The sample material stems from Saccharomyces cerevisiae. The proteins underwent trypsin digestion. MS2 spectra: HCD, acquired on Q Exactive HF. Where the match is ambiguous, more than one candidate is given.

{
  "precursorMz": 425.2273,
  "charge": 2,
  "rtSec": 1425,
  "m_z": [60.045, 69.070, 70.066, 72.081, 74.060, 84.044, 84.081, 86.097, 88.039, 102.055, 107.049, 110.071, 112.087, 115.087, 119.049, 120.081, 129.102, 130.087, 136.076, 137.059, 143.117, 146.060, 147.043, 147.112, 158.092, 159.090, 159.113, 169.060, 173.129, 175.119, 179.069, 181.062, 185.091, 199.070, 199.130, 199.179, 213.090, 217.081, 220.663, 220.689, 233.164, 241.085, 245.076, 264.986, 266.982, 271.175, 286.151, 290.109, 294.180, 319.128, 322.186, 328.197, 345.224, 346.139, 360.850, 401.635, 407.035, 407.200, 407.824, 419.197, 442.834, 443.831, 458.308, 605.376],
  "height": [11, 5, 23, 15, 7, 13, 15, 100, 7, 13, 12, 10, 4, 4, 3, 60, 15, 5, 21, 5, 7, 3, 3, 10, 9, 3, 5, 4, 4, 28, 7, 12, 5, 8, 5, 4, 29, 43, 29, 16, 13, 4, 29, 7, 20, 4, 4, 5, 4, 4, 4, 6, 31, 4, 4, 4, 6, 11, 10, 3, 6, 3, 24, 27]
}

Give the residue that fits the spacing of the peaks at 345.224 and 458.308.
The difference is 113.084, which corresponds to leucine or isoleucine (L/I), residue mass 113.084.

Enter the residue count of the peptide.
Number of residues: 7.

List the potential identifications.
DEFIGLR
Estimated confidence: highly likely, 95%

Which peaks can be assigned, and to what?
immonium E-H2O = 84.044; immonium L/I = 86.097; a1+ = 88.039; immonium E = 102.055; immonium R-NH3 = 112.087; immonium F = 120.081; y1-NH3+ = 158.092; y1+ = 175.119; a2+ = 217.081; b2+ = 245.076; y2-NH3+ = 271.175; y3-NH3+ = 328.197; y3+ = 345.224; y4+ = 458.308; y5+ = 605.376

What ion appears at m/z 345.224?
At m/z 345.224: y3+, corresponding to the last 3 residues (GLR), charge 1+.

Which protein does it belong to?
NEDD8-activating enzyme E1 regulatory subunit (ULA1, Q12059), residues 408 to 414.